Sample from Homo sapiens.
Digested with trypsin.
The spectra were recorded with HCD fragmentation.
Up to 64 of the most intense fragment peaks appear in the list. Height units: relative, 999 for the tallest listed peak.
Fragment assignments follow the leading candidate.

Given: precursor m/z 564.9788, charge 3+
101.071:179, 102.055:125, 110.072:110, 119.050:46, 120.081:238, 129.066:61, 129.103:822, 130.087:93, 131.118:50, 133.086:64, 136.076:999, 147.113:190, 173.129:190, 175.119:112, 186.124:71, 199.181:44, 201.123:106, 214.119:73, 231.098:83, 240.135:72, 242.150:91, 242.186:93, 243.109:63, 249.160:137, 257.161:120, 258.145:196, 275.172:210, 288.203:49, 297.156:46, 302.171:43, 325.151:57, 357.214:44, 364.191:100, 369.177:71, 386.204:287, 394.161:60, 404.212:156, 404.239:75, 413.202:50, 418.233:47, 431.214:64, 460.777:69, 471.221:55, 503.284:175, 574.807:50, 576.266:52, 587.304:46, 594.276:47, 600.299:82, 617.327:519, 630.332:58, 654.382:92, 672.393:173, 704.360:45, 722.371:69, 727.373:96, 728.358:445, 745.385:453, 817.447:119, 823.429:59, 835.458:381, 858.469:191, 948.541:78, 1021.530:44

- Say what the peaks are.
  147.113: y(1), 275.172: y(2), 404.212: y(3), 503.284: y(4), 617.327: y(5), 745.385: y(6), 858.469: y(7), 1021.530: y(8), 242.186: b(2), 672.393: b(6), 835.458: b(7), 418.233: b(7)^2, 948.541: b(8), 129.103: y(1)-18, 130.087: y(1)-17, 257.161: y(2)-18, 258.145: y(2)-17, 386.204: y(3)-18, 600.299: y(5)-17, 727.373: y(6)-18, 728.358: y(6)-17, 364.191: y(6)-18^2, 654.382: b(6)-18, 817.447: b(7)-18, 173.129: internal SL-28, 186.124: internal NV-28, 201.123: internal SL, 214.119: internal NV, 231.098: internal TE, 242.150: internal LQ, 243.109: internal QN, 302.171: internal SLT, 394.161: internal TEY, 431.214: internal SLTE, 471.221: internal QNVE, 101.071: imm Q, 102.055: imm E, 136.076: imm Y

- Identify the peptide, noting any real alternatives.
  IKSLTEYLQNVEQK (prob. 0.99)

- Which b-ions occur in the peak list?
  b2, b6, b7 and b8.

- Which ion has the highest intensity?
  The peak at m/z 136.076 is imm Y: the immonium ion of tyrosine.